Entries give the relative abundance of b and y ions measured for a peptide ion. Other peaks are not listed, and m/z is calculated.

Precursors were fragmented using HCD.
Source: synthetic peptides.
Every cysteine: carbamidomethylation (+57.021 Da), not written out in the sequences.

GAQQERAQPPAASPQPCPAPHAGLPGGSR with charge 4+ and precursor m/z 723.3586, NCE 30
129.066 <3> <b2>
175.119 <2> <y1>
257.124 <3> <b3>
371.186 <4> <b7++>
385.183 <2> <b4>
435.215 <8> <b8++>
458.563 <4> <y14+++>
473.247 <16> <y5>
474.754 <17> <y10++>
483.741 <21> <b9++>
532.268 <7> <b10++>
533.600 <20> <y16+++>
558.799 <18> <y12++>
562.611 <5> <y17+++>
567.786 <12> <b11++>
603.305 <13> <b12++>
638.814 <5> <y13++>
642.320 <5> <y20+++>
643.352 <9> <y7>
646.821 <15> <b13++>
670.327 <3> <b6>
674.671 <100> <y21+++>
687.341 <82> <y14++>
714.389 <10> <y8>
741.364 <10> <b7>
751.370 <3> <y15++>
759.376 <2> <b15++>
793.070 <3> <y24+++>
799.896 <51> <y16++>
843.412 <14> <y17++>
869.422 <99> <b8>
878.770 <2> <y26+++>
878.931 <9> <y18++>
914.450 <6> <y19++>
921.456 <2> <y27+++>
948.501 <17> <y10>
962.976 <21> <y20++>
1011.502 <18> <y21++>
1116.591 <13> <y12>
1134.565 <3> <b11>
1205.602 <6> <b12>
1292.634 <15> <b13>
1373.674 <12> <y14>

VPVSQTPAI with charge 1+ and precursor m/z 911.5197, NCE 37
132.102 <1> <y1>
197.128 <100> <b2>
203.139 <9> <y2>
296.197 <22> <b3>
300.192 <61> <y3>
383.229 <27> <b4>
401.239 <14> <y4>
511.287 <18> <b5>
612.335 <8> <b6>

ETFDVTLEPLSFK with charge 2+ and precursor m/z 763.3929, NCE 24
147.113 <4> <y1>
231.098 <16> <b2>
294.181 <8> <y2>
378.166 <3> <b3>
381.213 <12> <y3>
417.242 <1> <y7++>
467.766 <1> <y8++>
493.193 <23> <b4>
494.297 <1> <y4>
517.300 <2> <y9++>
574.814 <1> <y10++>
591.350 <57> <y5>
592.261 <16> <b5>
648.348 <5> <y11++>
693.309 <5> <b6>
698.872 <1> <y12++>
720.393 <36> <y6>
806.393 <2> <b7>
833.477 <35> <y7>
934.524 <100> <y8>
935.436 <3> <b8>
1032.488 <1> <b9>
1033.593 <18> <y9>
1145.573 <1> <b10>
1148.620 <18> <y10>
1232.604 <1> <b11>
1295.688 <11> <y11>
1379.673 <1> <b12>
1396.736 <1> <y12>

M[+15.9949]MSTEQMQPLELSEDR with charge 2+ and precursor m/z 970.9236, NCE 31
175.119 <18> <y1>
279.083 <26> <b2>
290.146 <6> <y2>
419.188 <5> <y3>
506.221 <21> <y4>
619.305 <22> <y5>
748.347 <12> <y6>
958.484 <100> <y8>
1086.543 <24> <y9>
1217.583 <23> <y10>
1345.642 <19> <y11>

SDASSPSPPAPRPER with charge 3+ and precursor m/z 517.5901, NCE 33
175.119 <13> <y1>
203.066 <21> <b2>
274.103 <14> <b3>
361.135 <3> <b4>
460.259 <23> <y8++>
503.775 <10> <y9++>
552.301 <100> <y10++>
595.817 <39> <y11++>
639.333 <37> <y12++>
674.852 <21> <y13++>
732.365 <5> <y14++>

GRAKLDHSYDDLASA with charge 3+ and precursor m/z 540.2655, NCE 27
177.087 <44> <y2>
248.124 <2> <y3>
433.236 <1> <b8++>
514.767 <1> <b9++>
572.281 <3> <b10++>
629.794 <38> <b11++>
641.373 <2> <b6>
686.336 <62> <b12++>
721.855 <100> <b13++>
765.371 <13> <b14++>

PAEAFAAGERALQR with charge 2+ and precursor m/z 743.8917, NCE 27
169.097 <10> <b2>
175.119 <54> <y1>
298.140 <9> <b3>
369.177 <10> <b4>
487.299 <8> <y4>
516.245 <9> <b5>
595.325 <100> <y11++>
643.400 <36> <y5>
658.320 <13> <b7>
844.384 <23> <b9>
1312.664 <44> <b13>

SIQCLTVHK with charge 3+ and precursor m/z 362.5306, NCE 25
142.589 <1> <y2++>
147.113 <39> <y1>
192.124 <1> <y3++>
201.123 <56> <b2>
242.648 <6> <y4++>
284.172 <68> <y2>
299.190 <6> <y5++>
329.182 <14> <b3>
379.205 <33> <y6++>
383.240 <39> <y3>
443.234 <100> <y7++>
484.288 <100> <y4>
489.213 <15> <b4>
499.776 <24> <y8++>
597.372 <54> <y5>
602.297 <3> <b5>
757.403 <33> <y6>
885.461 <2> <y7>

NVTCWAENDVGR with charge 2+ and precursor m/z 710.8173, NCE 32
175.119 <10> <y1>
214.119 <50> <b2>
232.140 <17> <y2>
315.166 <17> <b3>
331.209 <39> <y3>
446.236 <8> <y4>
473.723 <2> <y8++>
475.197 <3> <b4>
553.738 <5> <y9++>
560.279 <25> <y5>
604.262 <3> <y10++>
661.276 <1> <b5>
689.321 <40> <y6>
732.313 <2> <b6>
760.358 <82> <y7>
946.438 <91> <y8>
1106.468 <55> <y9>
1189.494 <4> <b10>
1207.516 <100> <y10>

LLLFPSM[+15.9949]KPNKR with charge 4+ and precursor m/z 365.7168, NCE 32
175.119 <22> <y1>
227.175 <68> <b2>
257.658 <3> <y4++>
303.214 <3> <y2>
321.706 <8> <y5++>
325.180 <13> <y8+++>
340.259 <14> <b3>
395.224 <11> <y6++>
417.257 <5> <y3>
438.740 <32> <y7++>
487.266 <41> <y8++>
514.310 <100> <y4>
560.800 <7> <y9++>
642.405 <23> <y5>
789.440 <4> <y6>
876.472 <6> <y7>
973.525 <2> <y8>

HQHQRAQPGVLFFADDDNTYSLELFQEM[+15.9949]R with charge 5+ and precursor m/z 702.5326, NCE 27
175.119 <8> <y1>
266.125 <7> <b2>
290.131 <2> <y4++>
322.154 <10> <y2>
363.666 <5> <y5++>
418.227 <4> <b11+++>
420.208 <4> <y6++>
443.723 <7> <b7++>
451.197 <15> <y3>
520.760 <11> <b9++>
570.294 <51> <b10++>
579.255 <27> <y4>
626.837 <100> <b11++>
692.993 <3> <b18+++>
700.371 <100> <b12++>
726.324 <40> <y5>
726.675 <12> <b19+++>
773.905 <24> <b13++>
809.423 <13> <b14++>
839.408 <22> <y6>
866.937 <6> <b15++>
886.439 <6> <b7>
968.451 <13> <y7>
1081.535 <7> <y8>
1168.567 <11> <y9>